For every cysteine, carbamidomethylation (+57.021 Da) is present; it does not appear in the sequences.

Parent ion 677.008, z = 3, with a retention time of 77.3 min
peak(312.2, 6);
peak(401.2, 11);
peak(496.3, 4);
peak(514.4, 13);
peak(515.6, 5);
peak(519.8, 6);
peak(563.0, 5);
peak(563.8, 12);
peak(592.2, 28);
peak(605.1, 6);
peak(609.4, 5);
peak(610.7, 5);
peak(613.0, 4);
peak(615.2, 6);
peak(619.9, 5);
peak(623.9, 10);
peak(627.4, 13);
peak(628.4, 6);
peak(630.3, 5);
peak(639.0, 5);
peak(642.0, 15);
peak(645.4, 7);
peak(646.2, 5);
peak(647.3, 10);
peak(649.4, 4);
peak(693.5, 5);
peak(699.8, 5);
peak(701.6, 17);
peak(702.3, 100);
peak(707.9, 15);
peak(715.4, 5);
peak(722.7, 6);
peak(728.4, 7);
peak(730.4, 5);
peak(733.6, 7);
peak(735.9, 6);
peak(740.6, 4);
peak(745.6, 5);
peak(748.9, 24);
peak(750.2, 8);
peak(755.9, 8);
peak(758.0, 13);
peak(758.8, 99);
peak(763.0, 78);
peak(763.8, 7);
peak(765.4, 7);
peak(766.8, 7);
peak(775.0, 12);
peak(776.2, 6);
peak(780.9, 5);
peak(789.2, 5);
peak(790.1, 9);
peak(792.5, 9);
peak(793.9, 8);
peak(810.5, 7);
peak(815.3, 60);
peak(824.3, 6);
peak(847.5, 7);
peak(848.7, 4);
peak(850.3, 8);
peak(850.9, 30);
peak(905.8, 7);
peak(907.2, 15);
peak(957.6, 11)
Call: DTLAIIGYGSQ(+0.98)GHGQGLNAR
Assignment confidence: 0.60
Runners-up: DTLAIIGYGSQGHGQ(+0.98)GLNAR, probability 0.15; DTLAIIGYGSQGHGQGLN(+0.98)AR, probability 0.15
The fragments leave the site open.
Protein match: Probable ketol-acid reductoisomerase, mitochondrial (ilv5, P78827); Protein's organism: Schizosaccharomyces pombe
Annotated peaks, taking the likeliest candidate: {"b3-H2O": 312.2, "b4": 401.2, "b5": 514.4, "y10 2+": 519.8, "y12 2+": 592.2, "b6-H2O": 609.4, "b6": 627.4, "b6 iso1": 628.4, "y14 2+": 702.3, "y7": 715.4, "y15 2+": 758.8, "y16 2+": 815.3, "b8": 847.5, "b8 iso1": 848.7, "y18 2+": 907.2, "y19 2+": 957.6}

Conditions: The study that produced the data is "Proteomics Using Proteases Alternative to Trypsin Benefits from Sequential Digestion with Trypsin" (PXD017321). Source organism: Schizosaccharomyces pombe OY26. The sample: strain: oy26; material: whole cell lysate; extract: in-gel digest with AspN. Digestion of the proteins employed Asp-N. Precursors were fragmented using CID; instrument: LTQ Orbitrap Elite. Fragment m/z values are accurate only to about 0.5.